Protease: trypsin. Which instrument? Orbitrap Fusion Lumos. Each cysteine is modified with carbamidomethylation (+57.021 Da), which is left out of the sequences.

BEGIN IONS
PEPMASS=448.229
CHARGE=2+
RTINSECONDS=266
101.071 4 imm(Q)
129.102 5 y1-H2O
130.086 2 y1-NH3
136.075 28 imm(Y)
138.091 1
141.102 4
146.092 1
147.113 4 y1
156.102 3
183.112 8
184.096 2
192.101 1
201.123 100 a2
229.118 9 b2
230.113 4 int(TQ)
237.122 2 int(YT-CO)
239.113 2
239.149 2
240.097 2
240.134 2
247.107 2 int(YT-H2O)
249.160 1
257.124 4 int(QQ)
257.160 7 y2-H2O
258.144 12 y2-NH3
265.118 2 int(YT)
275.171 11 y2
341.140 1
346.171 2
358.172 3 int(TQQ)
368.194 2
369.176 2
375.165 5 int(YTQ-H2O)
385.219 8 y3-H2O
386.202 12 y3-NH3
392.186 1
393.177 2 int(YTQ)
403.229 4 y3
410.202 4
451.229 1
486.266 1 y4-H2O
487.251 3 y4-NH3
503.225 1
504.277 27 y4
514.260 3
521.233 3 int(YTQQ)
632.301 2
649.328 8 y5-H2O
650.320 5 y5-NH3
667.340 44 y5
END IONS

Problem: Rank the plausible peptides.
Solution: DLYTQQK
Match confidence: almost certain

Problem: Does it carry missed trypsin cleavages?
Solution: Zero.

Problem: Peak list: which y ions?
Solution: y1, y2, y3, y4 and y5.